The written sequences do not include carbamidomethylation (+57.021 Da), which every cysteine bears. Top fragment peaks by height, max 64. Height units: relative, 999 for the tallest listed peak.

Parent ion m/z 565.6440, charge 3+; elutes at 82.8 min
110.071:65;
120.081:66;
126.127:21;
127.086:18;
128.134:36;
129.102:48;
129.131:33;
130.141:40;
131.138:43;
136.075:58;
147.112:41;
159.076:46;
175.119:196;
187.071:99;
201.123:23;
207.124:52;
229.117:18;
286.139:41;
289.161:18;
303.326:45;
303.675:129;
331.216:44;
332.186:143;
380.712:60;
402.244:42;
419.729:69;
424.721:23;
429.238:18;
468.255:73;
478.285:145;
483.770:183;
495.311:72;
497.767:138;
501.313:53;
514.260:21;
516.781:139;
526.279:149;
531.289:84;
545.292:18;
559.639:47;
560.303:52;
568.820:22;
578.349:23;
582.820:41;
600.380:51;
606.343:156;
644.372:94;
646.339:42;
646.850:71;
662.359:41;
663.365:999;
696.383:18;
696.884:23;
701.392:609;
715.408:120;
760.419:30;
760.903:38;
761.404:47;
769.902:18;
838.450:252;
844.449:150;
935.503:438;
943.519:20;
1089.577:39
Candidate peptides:
1. TKTFQGPPHGIQVER (0.90)
Mods: none
Error: +11.9 ppm
Explained intensity: 39%
Cleavages seen: 9 of 14
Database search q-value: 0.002
Cleavage: one end was not made by the enzyme
Order taken from the database: T1-Q5, Q12-V13
Peak identities: {"y(1)": 175.119, "y(4)": 531.289, "y(5)": 644.372, "y(6)": 701.392, "y(7)": 838.450, "y(7)^2": 419.729, "y(8)": 935.503, "y(8)^2": 468.255, "y(9)^2": 516.781, "y(10)": 1089.577, "y(10)^2": 545.292, "b(13)^2": 696.383, "b(14)^2": 760.903, "y(4)-NH3": 514.260, "prec-H2O^3": 559.639, "internal VE-CO": 201.123, "internal VE": 229.117, "immonium H": 110.071, "immonium F": 120.081, "b(13)^2 iso1": 696.884, "b(14)^2 iso1": 761.404}

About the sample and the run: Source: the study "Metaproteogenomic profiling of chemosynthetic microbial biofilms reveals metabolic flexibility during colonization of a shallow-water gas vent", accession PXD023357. Recorded for this sample: organism: microbial mat metagenome (Epsilon- and Gammaproteobacteria); material: filamentous microbial biofilm; setting: shallow-water marine gas vent, about 3 m depth; extract: total protein, Laemmli buffer and urea, in-gel trypsin digest; method: label-free nanoLC-MS/MS, C18, Q Exactive HF, data-dependent acquisition. The enzyme used for digestion was trypsin.